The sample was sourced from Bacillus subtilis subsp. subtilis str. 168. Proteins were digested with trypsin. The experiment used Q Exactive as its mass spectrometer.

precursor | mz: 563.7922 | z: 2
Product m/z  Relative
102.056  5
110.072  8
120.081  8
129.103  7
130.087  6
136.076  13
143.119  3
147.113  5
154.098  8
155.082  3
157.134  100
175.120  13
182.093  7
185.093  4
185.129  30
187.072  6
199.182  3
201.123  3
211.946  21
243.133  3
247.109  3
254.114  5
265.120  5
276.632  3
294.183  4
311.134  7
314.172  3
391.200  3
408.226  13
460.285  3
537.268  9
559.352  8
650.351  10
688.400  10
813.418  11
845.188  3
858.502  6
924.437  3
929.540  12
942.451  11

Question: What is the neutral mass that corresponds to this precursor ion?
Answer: 1125.570 Da, i.e. (m/z − 1.00728) × 2.

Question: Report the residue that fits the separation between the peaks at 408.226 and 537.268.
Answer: The interval measures 129.042 and matches glutamate (E), residue mass 129.043.

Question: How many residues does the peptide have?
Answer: Residue count: 9.

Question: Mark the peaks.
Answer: 147.113 = y1 +K | 294.183 = y2 +F | 408.226 = y3 +N | 537.268 = y4 +E | 650.351 = y5 +L | 813.418 = y6 +Y | 942.451 = y7 +E | 185.129 = b2 +AI | 314.172 = b3 +E | 129.103 = y1-18 | 130.087 = y1-17 | 391.200 = y3-17 | 924.437 = y7-18 | 157.134 = a2 | 243.133 = int(IE) | 102.056 = E immonium | 120.081 = F immonium | 136.076 = Y immonium

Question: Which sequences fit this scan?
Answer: AIEYLENFK
How sure: almost certain

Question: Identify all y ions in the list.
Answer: y1, y2, y3, y4, y5, y6 and y7.

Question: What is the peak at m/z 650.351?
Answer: The ion at m/z 650.351 is y5, corresponding to the last 5 residues (LENFK), charge 1+.